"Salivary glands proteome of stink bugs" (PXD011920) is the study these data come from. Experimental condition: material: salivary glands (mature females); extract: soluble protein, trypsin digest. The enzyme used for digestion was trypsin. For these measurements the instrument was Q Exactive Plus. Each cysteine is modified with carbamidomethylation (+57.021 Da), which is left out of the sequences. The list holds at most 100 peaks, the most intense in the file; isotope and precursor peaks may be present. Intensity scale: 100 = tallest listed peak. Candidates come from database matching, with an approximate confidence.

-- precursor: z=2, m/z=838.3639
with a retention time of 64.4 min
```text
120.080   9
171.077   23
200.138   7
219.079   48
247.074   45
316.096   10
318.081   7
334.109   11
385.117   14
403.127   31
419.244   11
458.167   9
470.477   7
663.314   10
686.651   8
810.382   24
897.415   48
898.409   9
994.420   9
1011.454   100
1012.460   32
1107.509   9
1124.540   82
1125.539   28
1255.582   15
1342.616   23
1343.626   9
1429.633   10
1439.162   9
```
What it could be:
1. DMSSMLNSFEDLMR: very high
Modified residues: none; Formula: C68H110N18O25S3; Monoisotopic mass: 1674.7052 Da; Matched intensity: 83%; Bonds covered: 9 of 13; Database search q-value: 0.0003
Ion assignments:
F immonium 120.080
a2+ 219.079
b2+ 247.074
b3-H2O+ 316.096
b3+ 334.109
b4-H2O+ 403.127
y3+ 419.244
y5+ 663.314
y6+ 810.382
y7+ 897.415
y8+ 1011.454
y8+ isotope 1012.460
y9-NH3+ 1107.509
y9+ 1124.540
y9+ isotope 1125.539
y10+ 1255.582
y11+ 1342.616
y11+ isotope 1343.626